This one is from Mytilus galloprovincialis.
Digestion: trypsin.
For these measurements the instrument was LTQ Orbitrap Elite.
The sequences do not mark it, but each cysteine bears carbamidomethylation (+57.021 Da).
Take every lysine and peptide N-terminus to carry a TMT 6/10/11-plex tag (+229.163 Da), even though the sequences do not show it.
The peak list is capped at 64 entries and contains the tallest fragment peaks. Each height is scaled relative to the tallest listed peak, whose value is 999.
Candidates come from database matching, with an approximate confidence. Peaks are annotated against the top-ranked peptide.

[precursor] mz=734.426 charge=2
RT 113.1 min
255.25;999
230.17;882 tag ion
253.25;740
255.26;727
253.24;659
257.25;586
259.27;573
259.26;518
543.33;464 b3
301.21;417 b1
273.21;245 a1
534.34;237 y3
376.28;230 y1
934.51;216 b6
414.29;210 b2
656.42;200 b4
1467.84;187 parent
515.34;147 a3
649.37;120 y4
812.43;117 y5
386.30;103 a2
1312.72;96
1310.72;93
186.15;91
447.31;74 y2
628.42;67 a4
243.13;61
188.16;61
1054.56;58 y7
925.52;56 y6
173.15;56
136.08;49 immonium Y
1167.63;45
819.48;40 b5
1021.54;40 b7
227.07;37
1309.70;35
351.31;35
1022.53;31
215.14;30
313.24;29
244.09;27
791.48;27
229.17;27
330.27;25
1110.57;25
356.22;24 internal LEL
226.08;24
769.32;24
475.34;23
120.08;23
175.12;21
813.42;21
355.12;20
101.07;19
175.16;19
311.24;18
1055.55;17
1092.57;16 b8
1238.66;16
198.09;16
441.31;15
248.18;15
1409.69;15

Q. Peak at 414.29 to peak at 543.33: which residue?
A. Observed difference: 129.04. Matching residue: glutamate (E). Residue mass: 129.04.

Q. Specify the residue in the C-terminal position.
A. Lysine (K)

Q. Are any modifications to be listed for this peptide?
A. No.

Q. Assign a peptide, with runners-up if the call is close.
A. ALELYDSAK - 99%

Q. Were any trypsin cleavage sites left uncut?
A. The peptide contains none.